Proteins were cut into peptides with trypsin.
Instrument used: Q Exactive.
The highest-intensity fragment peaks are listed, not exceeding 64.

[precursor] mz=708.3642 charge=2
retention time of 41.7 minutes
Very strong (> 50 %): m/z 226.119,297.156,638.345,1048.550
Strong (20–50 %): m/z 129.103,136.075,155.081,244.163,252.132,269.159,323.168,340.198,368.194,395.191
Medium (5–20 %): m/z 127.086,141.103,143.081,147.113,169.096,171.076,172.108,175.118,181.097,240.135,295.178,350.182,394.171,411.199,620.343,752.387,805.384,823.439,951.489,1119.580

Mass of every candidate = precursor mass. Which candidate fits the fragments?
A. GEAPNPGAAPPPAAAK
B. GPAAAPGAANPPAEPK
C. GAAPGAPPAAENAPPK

B. For the b and y ions, the match counts are 1 for A, 12 for B and 4 for C.

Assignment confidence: high
Ions assigned:
  127.09 a2
  129.10 y1-H2O
  141.10 internal PA-CO
  143.08 internal AA
  147.11 y1
  155.08 b2
  169.10 internal PA
  226.12 b3
  240.14 internal PAA
  244.16 y2
  269.16 a4
  297.16 b4
  340.20 a5
  350.18 b5-H2O
  368.19 b5
  395.19 internal PPAE
  411.20 internal PGAAN
  620.34 y6-H2O
  638.35 y6
  752.39 y7
  823.44 y8
  951.49 y10
  1048.55 y11
  1119.58 y12